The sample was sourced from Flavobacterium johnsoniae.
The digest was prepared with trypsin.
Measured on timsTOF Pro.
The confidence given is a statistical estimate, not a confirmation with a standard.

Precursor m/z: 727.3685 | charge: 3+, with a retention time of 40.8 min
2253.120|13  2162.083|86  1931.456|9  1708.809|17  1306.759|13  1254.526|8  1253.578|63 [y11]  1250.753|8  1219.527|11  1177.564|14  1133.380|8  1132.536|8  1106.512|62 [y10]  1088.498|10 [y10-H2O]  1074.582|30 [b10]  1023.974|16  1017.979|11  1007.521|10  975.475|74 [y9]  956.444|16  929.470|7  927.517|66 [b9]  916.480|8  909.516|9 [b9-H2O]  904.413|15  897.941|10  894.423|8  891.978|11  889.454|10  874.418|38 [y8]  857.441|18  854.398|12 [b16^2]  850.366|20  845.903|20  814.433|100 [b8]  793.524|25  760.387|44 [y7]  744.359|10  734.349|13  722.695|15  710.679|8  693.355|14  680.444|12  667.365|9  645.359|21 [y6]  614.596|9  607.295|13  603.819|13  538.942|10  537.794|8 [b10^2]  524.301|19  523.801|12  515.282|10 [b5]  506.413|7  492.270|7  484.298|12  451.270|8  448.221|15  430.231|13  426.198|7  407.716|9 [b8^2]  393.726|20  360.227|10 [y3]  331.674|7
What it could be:
1. LDKASEGLIFMTNDGDIVNK 99%
Formula: C94H154N24O33S; Monoisotopic mass: 2179.0831 Da; Matched intensity: 46%; Backbone bonds with an ion: 10 of 19; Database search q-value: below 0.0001; Precursor neutral mass: 2179.084 Da; Residues whose order the peaks leave open: L1-S5, E6-L8, G15-D16, V18-K20